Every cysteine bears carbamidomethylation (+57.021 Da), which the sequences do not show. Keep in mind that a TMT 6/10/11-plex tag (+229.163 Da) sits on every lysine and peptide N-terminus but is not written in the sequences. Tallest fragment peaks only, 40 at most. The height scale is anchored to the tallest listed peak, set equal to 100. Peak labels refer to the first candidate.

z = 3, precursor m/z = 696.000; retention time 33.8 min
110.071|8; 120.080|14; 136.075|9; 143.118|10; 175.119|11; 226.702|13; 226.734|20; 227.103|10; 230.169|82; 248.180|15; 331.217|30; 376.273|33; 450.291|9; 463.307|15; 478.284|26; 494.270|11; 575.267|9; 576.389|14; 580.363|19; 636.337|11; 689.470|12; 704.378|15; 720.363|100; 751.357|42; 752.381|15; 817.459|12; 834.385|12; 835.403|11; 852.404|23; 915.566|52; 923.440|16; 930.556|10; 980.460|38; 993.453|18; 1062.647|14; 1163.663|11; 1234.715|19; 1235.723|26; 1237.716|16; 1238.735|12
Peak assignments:
y6 720.363
tag ion 230.169
b4 751.357
b7 980.460
b5 852.404
y9 993.453
b6 923.440
imm F 120.080
b5-H2O 834.385
b3 636.337
y4 494.270
y1 175.119
imm Y 136.075
First choice: YGWDTAGLSADPETFAR
Probability correct: 0.90
Elemental formula: C91[13C]4H137N22[15N]O30
Calculated mass: 2085.0006 Da
Termini: one end was not made by the enzyme
Order not shown by the fragments: Y1-W3, S9-D11, P12-E13, T14-A16

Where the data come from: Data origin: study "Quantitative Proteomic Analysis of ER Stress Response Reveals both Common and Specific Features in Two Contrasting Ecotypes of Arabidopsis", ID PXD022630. Sample organism: Arabidopsis thaliana. Sample details: material: whole seedlings. Proteins were proteolysed with trypsin. Tandem mass spectra were obtained on Q Exactive by means of HCD fragmentation.